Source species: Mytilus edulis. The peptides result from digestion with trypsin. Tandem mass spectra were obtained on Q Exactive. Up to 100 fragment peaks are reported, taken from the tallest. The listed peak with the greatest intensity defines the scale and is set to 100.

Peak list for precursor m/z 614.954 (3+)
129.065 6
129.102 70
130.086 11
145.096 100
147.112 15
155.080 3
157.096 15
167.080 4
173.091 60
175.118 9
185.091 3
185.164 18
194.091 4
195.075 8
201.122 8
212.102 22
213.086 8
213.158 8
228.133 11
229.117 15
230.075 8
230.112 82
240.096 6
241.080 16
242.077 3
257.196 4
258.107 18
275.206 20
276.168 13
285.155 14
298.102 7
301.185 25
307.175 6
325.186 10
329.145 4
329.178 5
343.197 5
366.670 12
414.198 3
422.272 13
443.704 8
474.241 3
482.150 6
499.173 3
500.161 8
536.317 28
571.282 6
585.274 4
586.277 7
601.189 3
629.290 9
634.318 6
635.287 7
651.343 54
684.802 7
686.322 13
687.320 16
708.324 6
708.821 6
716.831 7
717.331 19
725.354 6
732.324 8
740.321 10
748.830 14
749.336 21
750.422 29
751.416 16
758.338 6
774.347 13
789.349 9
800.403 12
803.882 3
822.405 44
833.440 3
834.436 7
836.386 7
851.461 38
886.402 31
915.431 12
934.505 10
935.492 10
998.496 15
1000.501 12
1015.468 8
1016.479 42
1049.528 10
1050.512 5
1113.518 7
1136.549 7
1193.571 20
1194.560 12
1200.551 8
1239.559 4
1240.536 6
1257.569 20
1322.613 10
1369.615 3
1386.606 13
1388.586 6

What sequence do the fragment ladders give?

Neutral mass 1841.840 Da (precursor m/z 614.954, 3+).

y ladder, read from the C-terminal end, beginning with water plus a proton (19.018):
y1 147.112: +128.094 = K
y2 275.206: +128.094 = K
y3 422.272: +147.066 = F
y4 536.317: +114.045 = N
y5 651.343: +115.026 = D
y7 851.461: +200.118 = a gap, perhaps L/I + S, or T + V
y8 998.496: +147.035 = M(+15.99)
y9 1113.518: +115.022 = D
y10 1200.551: +87.033 = S
y11 1257.569: +57.018 = G
y12 1386.606: +129.037 = E
Between the last y ion and the whole peptide (MH+): 456.24 = an unassigned stretch

b series (read from the N-terminus; start 1.007, a proton):
b2 173.091: +172.084 = a gap, perhaps A + T
b3 230.112: +57.021 = G
b4 329.178: +99.066 = V
b6 586.277: +257.099 = a gap, perhaps A + W, or C(+57.02) + P, or E + Q

From b 329.178, y 1386.606 and the neutral mass: 128.07 = Q

What the steps support is <gap 172.084>GVQEGSDM[+15.9949]<gap 200.118>DNFKK; they leave the rest open.

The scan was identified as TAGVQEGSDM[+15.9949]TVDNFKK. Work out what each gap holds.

TA accounts for the 172.084 gap (calc. 172.085).
TV accounts for the 200.118 gap (calc. 200.116).
Total: 1841.847 Da calculated, 1841.840 Da from the precursor.

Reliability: firm
Annotation: 129.07 is internal AG, 129.10 is y1-H2O, 130.09 is y1-NH3, 145.10 is a2, 147.11 is y1, 155.08 is b2-H2O, 157.10 is internal GV, 173.09 is b2, 201.12 is internal TV, 212.10 is b3-H2O, 228.13 is internal VQ, 230.08 is internal DN, 230.11 is b3, 240.10 is internal QE-H2O, 257.20 is y2-H2O, 258.11 is internal QE, 275.21 is y2, 276.17 is internal FK, 285.16 is internal GVQ, 301.19 is a4, 329.15 is internal VDN, 329.18 is b4, 414.20 is internal GVQE, 422.27 is y3, 536.32 is y4, 586.28 is b6, 629.29 is y11 2+, 634.32 is y5-NH3, 651.34 is y5, 684.80 is y12-H2O 2+, 748.83 is y13-H2O 2+, 749.34 is y13-H2O 2+ isotope, 833.44 is y7-H2O, 834.44 is y7-NH3, 851.46 is y7, 998.50 is y8, 1049.53 is y9-CH4SO, 1113.52 is y9, 1136.55 is y10-CH4SO, 1193.57 is y11-CH4SO, 1200.55 is y10, 1239.56 is y11-H2O, 1240.54 is y11-NH3, 1257.57 is y11, 1322.61 is y12-CH4SO, 1386.61 is y12